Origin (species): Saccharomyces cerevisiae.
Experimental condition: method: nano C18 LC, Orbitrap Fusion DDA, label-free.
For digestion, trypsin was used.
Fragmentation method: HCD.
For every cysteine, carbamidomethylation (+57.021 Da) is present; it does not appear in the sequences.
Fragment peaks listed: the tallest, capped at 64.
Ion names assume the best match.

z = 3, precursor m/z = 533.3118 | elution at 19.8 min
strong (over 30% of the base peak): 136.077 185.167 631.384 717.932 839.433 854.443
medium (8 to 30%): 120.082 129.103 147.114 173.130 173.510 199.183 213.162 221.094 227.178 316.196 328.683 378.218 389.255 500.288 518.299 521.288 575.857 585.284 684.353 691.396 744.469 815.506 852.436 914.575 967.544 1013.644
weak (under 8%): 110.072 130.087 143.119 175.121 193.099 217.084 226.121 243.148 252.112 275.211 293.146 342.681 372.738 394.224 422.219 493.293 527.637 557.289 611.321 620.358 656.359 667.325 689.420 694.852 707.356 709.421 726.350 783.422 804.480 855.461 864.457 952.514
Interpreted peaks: 110.07 = immonium H, 129.10 = y1-H2O, 130.09 = y1-NH3, 136.08 = immonium Y, 147.11 = y1, 193.10 = a2, 199.18 = LI-CO internal, 221.09 = b2, 227.18 = LI internal, 243.15 = NK internal, 252.11 = NH internal, 275.21 = y2, 293.15 = b5++, 316.20 = y5++, 342.68 = b6++, 372.74 = y6++, 389.26 = y3, 422.22 = GLNH internal, 500.29 = y4-H2O, 518.30 = y4, 527.64 = precursor-NH3+++, 557.29 = a5, 575.86 = y10++, 585.28 = b5, 631.38 = y5, 656.36 = a6, 667.33 = b6-NH3, 684.35 = b6, 689.42 = y12++, 709.42 = y13-NH3++, 717.93 = y13++, 744.47 = y6, 783.42 = b7, 815.51 = y7, 914.58 = y8, 967.54 = b9, 1013.64 = y9
Candidate: YGLNHVVALIENKK
Certainty: secure
Could also be: n/a
Modified residues: none | Chemical formula: C73H120N20O20 | Calculated monoisotopic mass: 1596.8988 Da | Precursor error: +9.2 ppm | Share of listed intensity explained: 64% | From protein: Large ribosomal subunit protein eL8A (RPL8A, P17076) | Protein's organism: Saccharomyces cerevisiae